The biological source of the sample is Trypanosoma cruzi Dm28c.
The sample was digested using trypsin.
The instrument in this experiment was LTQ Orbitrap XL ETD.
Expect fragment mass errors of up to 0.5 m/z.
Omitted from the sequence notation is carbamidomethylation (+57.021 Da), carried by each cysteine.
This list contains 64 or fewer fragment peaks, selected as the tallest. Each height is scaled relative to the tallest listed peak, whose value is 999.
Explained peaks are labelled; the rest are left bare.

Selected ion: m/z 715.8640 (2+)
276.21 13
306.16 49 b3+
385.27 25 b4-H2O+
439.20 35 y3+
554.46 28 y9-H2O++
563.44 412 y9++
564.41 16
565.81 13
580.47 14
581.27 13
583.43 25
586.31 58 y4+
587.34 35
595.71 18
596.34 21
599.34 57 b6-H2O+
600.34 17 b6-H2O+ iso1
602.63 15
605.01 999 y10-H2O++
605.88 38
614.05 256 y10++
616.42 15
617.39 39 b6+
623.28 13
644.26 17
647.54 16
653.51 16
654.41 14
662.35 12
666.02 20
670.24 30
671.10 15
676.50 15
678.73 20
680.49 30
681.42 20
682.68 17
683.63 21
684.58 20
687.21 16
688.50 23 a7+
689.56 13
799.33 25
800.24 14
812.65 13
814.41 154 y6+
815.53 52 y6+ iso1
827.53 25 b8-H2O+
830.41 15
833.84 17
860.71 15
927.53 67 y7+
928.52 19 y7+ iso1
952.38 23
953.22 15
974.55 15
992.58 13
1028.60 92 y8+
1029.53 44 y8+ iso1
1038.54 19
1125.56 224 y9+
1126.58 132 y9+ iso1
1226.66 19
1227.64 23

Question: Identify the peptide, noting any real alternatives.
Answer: GFTPTLVEFYEK (prob. 0.99)

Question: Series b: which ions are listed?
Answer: b3 and b6.